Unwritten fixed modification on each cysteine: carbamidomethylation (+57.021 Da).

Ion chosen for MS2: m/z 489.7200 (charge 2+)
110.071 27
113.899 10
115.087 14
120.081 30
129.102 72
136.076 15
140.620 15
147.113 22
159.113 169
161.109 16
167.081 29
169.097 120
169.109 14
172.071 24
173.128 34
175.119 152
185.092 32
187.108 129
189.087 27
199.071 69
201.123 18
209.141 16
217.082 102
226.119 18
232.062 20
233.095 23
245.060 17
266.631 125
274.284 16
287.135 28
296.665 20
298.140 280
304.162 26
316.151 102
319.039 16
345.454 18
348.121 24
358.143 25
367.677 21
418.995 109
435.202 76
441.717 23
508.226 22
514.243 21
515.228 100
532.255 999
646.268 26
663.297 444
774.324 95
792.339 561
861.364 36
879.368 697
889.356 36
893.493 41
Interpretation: VSEMPMER (prob. 90%)
Formula: C39H67N11O14S2
Monoisotopic mass: 977.4310 Da
Precursor error: -5.7 ppm
Protein: Ephrin-B3 (EFNB3, Q15768)
Residues: 181-188
Species: Homo sapiens
Measured neutral mass: 977.425 Da
Identified fragments: a2 159.113, b2-H2O 169.097, y1 175.119, b2 187.108, internal SE-CO 189.087, internal SE-H2O 199.071, internal SE 217.082, y4^2 266.631, y2-NH3 287.135, b3-H2O 298.140, y2 304.162, b3 316.151, internal SEM 348.121, internal EMP 358.143, y3 435.202, y4-H2O 514.243, y4-NH3 515.228, y4 532.255, y5-NH3 646.268, y5 663.297, y6-H2O 774.324, y6 792.339, y7-H2O 861.364, y7 879.368

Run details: The sample analysed here came from Homo sapiens. Peptide fragmentation: HCD.